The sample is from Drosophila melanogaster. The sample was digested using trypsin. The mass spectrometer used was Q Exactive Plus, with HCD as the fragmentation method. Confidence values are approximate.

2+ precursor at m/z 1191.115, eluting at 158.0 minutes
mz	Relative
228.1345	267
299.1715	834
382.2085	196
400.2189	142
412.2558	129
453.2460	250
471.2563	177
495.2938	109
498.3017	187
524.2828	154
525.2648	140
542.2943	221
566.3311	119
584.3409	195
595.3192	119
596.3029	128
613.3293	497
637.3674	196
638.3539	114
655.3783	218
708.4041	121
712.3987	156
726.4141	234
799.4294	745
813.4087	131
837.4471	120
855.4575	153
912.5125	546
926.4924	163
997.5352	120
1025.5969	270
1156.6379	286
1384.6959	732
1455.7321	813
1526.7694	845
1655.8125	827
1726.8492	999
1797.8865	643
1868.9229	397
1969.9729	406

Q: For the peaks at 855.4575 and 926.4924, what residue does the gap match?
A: The gap is 71.0349, which matches alanine (A), residue mass 71.0371.

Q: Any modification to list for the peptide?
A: Yes, it carries N-ethylmaleimide on C12 and a heavy SILAC label on K22.

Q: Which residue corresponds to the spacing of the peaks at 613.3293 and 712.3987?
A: Spacing 99.0694 -> valine (V), residue mass 99.0684.

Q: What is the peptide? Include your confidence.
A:
* INALTAAAEAAC[Nethylmaleimide]MILSVDETIK[Label:13C(6)15N(2)], almost certain, 99%

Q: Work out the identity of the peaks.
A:
y15 1726.8492
y13 1526.7694
b3 299.1715
y14 1655.8125
y12 1455.7321
y7 799.4294
y11 1384.6959
y16 1797.8865
y8 912.5125
y5 613.3293
y18 1969.9729
y17 1868.9229
y10 1156.6379
y9 1025.5969
b2 228.1345
b8 726.4141
b7 655.3783
b7-H2O 637.3674
b6 584.3409
y4 498.3017
b10 926.4924
y6 712.3987
b9 855.4575
internal NALT 400.2189
b4 412.2558
y5-NH3 596.3029
b8-H2O 708.4041
b11 997.5352
b9-H2O 837.4471
y5-H2O 595.3192
b6-H2O 566.3311
b7-NH3 638.3539
b5-H2O 495.2938

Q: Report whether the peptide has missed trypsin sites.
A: Zero missed sites.

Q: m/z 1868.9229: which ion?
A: For m/z 1868.9229, the assignment is y17: the last 17 residues (AAAEAACMILSVDETIK), charge 1+.